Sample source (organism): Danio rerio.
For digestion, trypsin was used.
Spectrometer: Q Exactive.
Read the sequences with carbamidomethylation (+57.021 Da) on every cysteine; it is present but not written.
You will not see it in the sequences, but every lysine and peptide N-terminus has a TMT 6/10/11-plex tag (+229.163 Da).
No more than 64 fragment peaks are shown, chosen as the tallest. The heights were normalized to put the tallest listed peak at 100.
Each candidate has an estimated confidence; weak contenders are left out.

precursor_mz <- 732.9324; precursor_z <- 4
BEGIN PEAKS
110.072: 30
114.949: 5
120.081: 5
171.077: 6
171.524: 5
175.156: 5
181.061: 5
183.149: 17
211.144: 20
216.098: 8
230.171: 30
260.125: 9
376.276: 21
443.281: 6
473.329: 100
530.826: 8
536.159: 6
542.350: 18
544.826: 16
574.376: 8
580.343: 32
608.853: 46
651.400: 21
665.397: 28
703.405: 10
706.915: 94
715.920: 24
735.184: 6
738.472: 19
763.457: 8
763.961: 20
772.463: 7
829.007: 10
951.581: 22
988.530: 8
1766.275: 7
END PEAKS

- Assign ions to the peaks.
  110.072 [immonium H]; 183.149 [IP-CO internal]; 211.144 [IP internal]; 216.098 [SQ internal]; 230.171 [tag ion]; 376.276 [y1]; 443.281 [b2]; 473.329 [y2]; 542.350 [b3]; 544.826 [b9^2+]; 574.376 [y3]; 580.343 [b10^2+]; 608.853 [b11^2+]; 665.397 [b12^2+]; 706.915 [b13-H2O^2+]; 715.920 [b13^2+]; 738.472 [b5]; 763.457 [b14-H2O^2+]; 772.463 [b14^2+]; 829.007 [b15^2+]; 951.581 [b8]

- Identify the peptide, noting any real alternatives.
  VNVPVVGGHAGITIIPLISQCTPK
Chance of being right: 0.99
Could also be: none

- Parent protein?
  Malate dehydrogenase (mdh2, Q7T334), residues 191 to 214.

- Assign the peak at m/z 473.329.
  The peak at m/z 473.329 is y2: the last 2 residues (PK), charge 1+.

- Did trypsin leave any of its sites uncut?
  None were missed.